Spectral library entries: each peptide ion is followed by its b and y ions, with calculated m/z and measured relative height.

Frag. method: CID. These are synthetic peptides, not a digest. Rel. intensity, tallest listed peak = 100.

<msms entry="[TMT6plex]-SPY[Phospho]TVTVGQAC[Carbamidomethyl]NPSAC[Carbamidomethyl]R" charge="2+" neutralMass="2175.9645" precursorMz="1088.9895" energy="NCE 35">
<moz>317.202 335.150 406.187 560.735 590.271 657.285 660.793 704.314 758.332 760.851 857.401 864.345 882.366 930.892 935.382 958.448 1057.517 1063.441 1114.538 1120.462 1219.531 1242.597 1313.634 1320.578 1419.647 1473.665 1520.694 1587.708 1763.724 1771.792 1842.829 1860.777</moz>
<intensity>15 2 4 1 37 5 2 15 5 2 16 13 2 15 35 6 62 18 6 100 26 15 11 44 8 6 6 11 6 1 5 63</intensity>
<annotation>"b1" "y2" "y3" "y10++" "y5" "b3" "y12++" "y6" "b4" "y14++" "b5" "y7" "y15++" "y16++" "y8" "b6" "b7" "y9" "b8" "y10" "y11" "b9" "b10" "y12" "y13" "b11" "y14" "b12" "y15" "b14" "b15" "y16"</annotation>
</msms>

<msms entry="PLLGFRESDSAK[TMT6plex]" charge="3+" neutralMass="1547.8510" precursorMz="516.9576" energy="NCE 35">
<moz>211.144 324.228 325.190 376.276 381.250 407.235 433.227 447.313 450.751 508.264 528.318 534.345 551.780 584.812 587.299 613.322 649.372 669.864 726.406</moz>
<intensity>19 6 1 10 1 2 1 7 3 14 1 9 5 9 5 63 2 100 26</intensity>
<annotation>"b2" "b3" "y4++" "y1" "b4" "b7++" "y6++" "y2" "b8++" "b9++" "b5" "y3" "b10++" "y8++" "b11++" "y9++" "y4" "y10++" "y11++"</annotation>
</msms>

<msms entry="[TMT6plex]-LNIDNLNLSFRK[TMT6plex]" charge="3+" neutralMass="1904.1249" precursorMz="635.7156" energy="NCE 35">
<moz>340.226 343.254 376.276 383.742 440.284 457.297 497.306 553.848 570.381 610.869 668.383 685.408 724.925 765.435 766.477 781.946 799.451 879.561 912.535 993.604 1026.578 1139.662 1220.731</moz>
<intensity>2 6 7 2 2 6 1 3 10 100 6 41 5 4 5 32 11 2 5 2 4 1 1</intensity>
<annotation>"y3++" "b1" "y1" "y4++" "y5++" "b2" "y6++" "y7++" "b3" "y8++" "y9++" "b4" "y10++" "b11++" "y4" "y11++" "b5" "y5" "b6" "y6" "b7" "b8" "y8"</annotation>
</msms>

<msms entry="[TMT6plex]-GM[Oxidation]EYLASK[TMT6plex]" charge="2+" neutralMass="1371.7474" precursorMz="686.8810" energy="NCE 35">
<moz>287.192 376.276 405.750 434.227 463.308 470.271 534.345 543.789 563.270 647.429 726.333 810.492 839.417 910.454 939.535 997.486 1086.570</moz>
<intensity>18 55 4 16 88 6 92 6 59 71 39 100 49 39 27 24 6</intensity>
<annotation>"b1" "y1" "y5++" "b2" "y2" "y6++" "y3" "y7++" "b3" "y4" "b4" "y5" "b5" "b6" "y6" "b7" "y7"</annotation>
</msms>

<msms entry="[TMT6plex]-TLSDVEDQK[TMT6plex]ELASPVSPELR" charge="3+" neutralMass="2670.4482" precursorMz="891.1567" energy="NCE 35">
<moz>288.203 331.218 444.302 514.298 531.334 601.330 646.361 700.399 737.911 745.429 777.956 797.452 802.433 841.986 858.975 874.472 884.484 894.493 899.499 938.009 955.521 964.020 986.536 989.499 1013.555 1036.070 1068.605 1071.068 1079.586 1114.584 1117.557 1171.126 1192.634 1197.647 1249.176 1787.979</moz>
<intensity>13 4 6 6 4 8 38 1 9 6 7 22 36 100 35 10 10 4 5 29 14 6 2 54 44 15 13 7 14 11 2 11 33 8 13 2</intensity>
<annotation>"y2" "b1" "b2" "y4" "b3" "y5" "b4" "y6" "b9++" "b5" "y12++" "y7" "b10++" "y13++" "b11++" "b6" "y8" "b12++" "y14++" "b13++" "y9" "y15++" "b14++" "b7" "y16++" "b15++" "y10" "y17++" "b16++" "y18++" "b8" "y19++" "b18++" "y11" "b19++" "b12"</annotation>
</msms>

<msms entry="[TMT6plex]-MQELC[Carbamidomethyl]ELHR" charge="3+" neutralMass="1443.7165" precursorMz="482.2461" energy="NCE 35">
<moz>156.593 175.119 213.135 277.656 312.178 357.671 361.211 414.213 425.262 489.269 542.764 554.305 618.312 635.810 714.335 731.396 827.419 891.427 1020.469 1133.553</moz>
<intensity>2 12 3 3 22 23 11 33 29 15 2 52 100 22 84 43 5 5 7 4</intensity>
<annotation>"y2++" "y1" "y3++" "y4++" "y2" "y5++" "b1" "y6++" "y3" "b2" "y8++" "y4" "b3" "b8++" "y5" "b4" "y6" "b5" "b6" "b7"</annotation>
</msms>

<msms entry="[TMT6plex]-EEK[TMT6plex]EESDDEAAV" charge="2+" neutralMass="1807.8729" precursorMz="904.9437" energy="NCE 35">
<moz>359.213 488.255 595.819 653.332 661.320 710.846 725.841 775.367 810.886 835.332 845.513 846.404 974.556 1103.599 1190.630 1321.632 1420.684 1450.675</moz>
<intensity>3 6 4 56 1 100 1 68 91 2 3 98 3 2 1 2 1 2</intensity>
<annotation>"b1" "b2" "b6++" "b7++" "y10++" "b8++" "y11++" "b9++" "b10++" "y8" "b3" "b11++" "b4" "b5" "b6" "y10" "b8" "y11"</annotation>
</msms>

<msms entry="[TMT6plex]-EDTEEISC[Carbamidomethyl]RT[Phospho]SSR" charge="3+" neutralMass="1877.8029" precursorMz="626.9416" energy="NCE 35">
<moz>262.151 343.653 349.183 359.213 423.668 467.184 474.240 523.726 530.197 575.287 588.247 675.314 703.292 704.330 760.806 765.821 809.337 833.373 852.853 933.361 946.457</moz>
<intensity>1 1 8 2 1 4 26 6 4 3 100 4 8 12 6 3 1 19 1 2 4</intensity>
<annotation>"y2" "y5++" "y3" "b1" "y6++" "y7++" "b2" "y8++" "y4" "b3" "y9++" "b9++" "y11++" "b4" "y12++" "b10++" "b11++" "b5" "b12++" "y7" "b6"</annotation>
</msms>

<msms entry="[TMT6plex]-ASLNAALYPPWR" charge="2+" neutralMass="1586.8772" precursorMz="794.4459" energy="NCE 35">
<moz>301.207 361.198 388.239 458.251 501.323 555.304 615.366 686.403 718.367 757.441 831.451 870.525 902.488 973.525 1033.588 1087.568 1130.641 1200.652 1287.684 1413.773</moz>
<intensity>12 2 16 4 9 82 27 27 25 52 18 86 26 23 100 31 1 13 35 3</intensity>
<annotation>"b1" "y2" "b2" "y3" "b3" "y4" "b4" "b5" "y5" "b6" "y6" "b7" "y7" "y8" "b8" "y9" "b9" "y10" "y11" "b11"</annotation>
</msms>

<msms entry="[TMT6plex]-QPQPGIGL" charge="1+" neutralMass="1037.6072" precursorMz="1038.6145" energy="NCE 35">
<moz>358.229 359.229 455.282 456.282 583.340 584.340 680.393 681.393 737.414 850.498 907.520</moz>
<intensity>35 1 5 100 95 3 3 86 18 91 21</intensity>
<annotation>"b1" "y4" "b2" "y5" "b3" "y6" "b4" "y7" "b5" "b6" "b7"</annotation>
</msms>

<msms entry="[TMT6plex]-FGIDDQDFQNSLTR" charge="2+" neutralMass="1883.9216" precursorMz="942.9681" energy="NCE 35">
<moz>377.239 389.251 434.260 476.283 547.344 590.326 662.371 718.384 777.398 865.453 905.457 980.480 1020.484 1108.538 1167.552 1223.565 1295.611 1338.592 1409.653 1451.676 1496.686 1508.698 1609.770 1710.817</moz>
<intensity>9 1 10 2 13 5 68 4 79 100 7 8 88 72 9 72 10 17 7 3 2 20 3 6</intensity>
<annotation>"b1" "y3" "b2" "y4" "b3" "y5" "b4" "y6" "b5" "y7" "b6" "y8" "b7" "y9" "b8" "y10" "b9" "y11" "b10" "y12" "b11" "y13" "b12" "b13"</annotation>
</msms>

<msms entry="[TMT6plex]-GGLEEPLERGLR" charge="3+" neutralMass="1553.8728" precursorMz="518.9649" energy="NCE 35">
<moz>175.119 251.166 344.213 345.224 420.756 457.297 485.277 501.326 586.340 605.835 634.346 634.852 690.888 715.382 1054.562</moz>
<intensity>3 7 1 4 100 7 39 1 31 3 3 3 14 39 2</intensity>
<annotation>"y1" "y4++" "b2" "y3" "y7++" "b3" "y8++" "y4" "b4" "b9++" "b10++" "y11++" "b11++" "b5" "b8"</annotation>
</msms>

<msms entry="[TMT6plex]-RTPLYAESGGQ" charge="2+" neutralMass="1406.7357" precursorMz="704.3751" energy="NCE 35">
<moz>204.098 261.119 348.151 386.271 430.763 466.282 477.194 487.319 530.803 548.231 574.319 584.372 602.830 631.341 697.456 711.294 860.519 921.431 931.556 1022.479 1060.599 1147.631 1204.652 1261.674</moz>
<intensity>2 3 10 10 12 17 3 4 100 7 33 1 39 82 11 2 28 11 20 3 29 8 9 20</intensity>
<annotation>"y2" "y3" "y4" "b1" "b5++" "b6++" "y5" "b2" "b7++" "y6" "b8++" "b3" "b9++" "b10++" "b4" "y7" "b5" "y9" "b6" "y10" "b7" "b8" "b9" "b10"</annotation>
</msms>